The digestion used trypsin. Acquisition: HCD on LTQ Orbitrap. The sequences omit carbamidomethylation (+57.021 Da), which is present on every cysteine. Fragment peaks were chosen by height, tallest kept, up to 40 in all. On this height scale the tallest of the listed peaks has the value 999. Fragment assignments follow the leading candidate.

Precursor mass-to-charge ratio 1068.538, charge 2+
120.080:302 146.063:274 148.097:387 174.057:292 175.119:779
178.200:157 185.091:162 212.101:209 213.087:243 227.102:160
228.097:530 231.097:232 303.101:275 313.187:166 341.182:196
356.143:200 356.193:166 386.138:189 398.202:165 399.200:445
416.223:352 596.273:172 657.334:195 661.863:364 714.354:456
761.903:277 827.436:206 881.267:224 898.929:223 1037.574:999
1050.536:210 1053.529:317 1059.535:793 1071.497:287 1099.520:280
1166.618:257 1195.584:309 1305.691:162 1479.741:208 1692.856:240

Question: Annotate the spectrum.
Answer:
175.12 y1 +R
416.22 y4 +PGS
657.33 y7 +PGS
714.35 y8 +G
827.44 y9 +L
1037.57 y11 +PL
1166.62 y12 +E
661.86 y13^2 +R
761.90 y15^2 +AE
228.10 b2 +[Acetyl]-AN
341.18 b3 +L
398.20 b4 +G
1479.74 b14
399.20 y4-NH3
1305.69 y13-NH3
596.27 b6-H2O
313.19 a3
1059.54 precursor-H2O^2
185.09 int(SP)
212.10 int(GPG)
227.10 int(EP)

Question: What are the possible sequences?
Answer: [Acetyl]-ANLGSEAEREPLLGPGSPGSR
Probability: 99%
Other possibilities: -

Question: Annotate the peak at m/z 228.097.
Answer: The peak at m/z 228.097 is b2: the first 2 residues (AN), charge 1+.

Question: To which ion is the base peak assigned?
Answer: At m/z 1037.574 the ion is y11, which denotes the last 11 residues (PLLGPGSPGSR), charge 1+.